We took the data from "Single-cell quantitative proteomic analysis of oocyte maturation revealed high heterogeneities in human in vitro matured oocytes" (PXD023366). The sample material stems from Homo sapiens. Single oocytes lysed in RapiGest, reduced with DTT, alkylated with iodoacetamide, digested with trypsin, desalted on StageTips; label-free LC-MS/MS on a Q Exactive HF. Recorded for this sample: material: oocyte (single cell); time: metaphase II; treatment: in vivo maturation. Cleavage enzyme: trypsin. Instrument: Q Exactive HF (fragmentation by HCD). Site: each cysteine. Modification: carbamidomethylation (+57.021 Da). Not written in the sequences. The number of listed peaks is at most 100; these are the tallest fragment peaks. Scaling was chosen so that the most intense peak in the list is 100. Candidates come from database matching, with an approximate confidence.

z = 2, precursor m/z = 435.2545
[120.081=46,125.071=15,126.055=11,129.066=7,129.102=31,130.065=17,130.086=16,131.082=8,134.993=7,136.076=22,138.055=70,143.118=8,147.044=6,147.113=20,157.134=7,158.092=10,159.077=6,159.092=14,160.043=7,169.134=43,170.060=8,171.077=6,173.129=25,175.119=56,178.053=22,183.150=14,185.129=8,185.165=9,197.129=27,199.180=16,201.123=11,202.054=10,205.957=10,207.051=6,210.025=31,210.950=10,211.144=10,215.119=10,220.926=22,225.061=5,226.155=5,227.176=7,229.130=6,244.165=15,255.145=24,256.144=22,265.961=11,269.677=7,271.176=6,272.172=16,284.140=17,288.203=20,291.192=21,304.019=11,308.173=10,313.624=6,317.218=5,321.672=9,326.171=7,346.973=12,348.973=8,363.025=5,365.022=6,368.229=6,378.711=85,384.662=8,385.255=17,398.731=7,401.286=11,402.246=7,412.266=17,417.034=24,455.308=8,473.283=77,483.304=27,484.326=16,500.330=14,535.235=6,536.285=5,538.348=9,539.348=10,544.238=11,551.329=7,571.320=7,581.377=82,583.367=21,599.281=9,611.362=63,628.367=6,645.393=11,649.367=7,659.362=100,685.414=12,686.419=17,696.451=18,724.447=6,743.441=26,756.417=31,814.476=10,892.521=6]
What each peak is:
158.092,y1-NH3
159.092,imm W
175.119,y1
183.150,a2
211.144,b2
271.176,y2-NH3
288.203,y2
321.672,y5-NH3++
378.711,y6++
402.246,y3
473.283,y4
659.362,y5
756.417,y6
Putative peptide: IPWANLR - very high, 99%
Modified residues: none
Error: +2.9 ppm
Explained intensity: 25%
Protein's organism: Homo sapiens
Neutral mass: 868.494 Da
Residues whose order the peaks leave open: none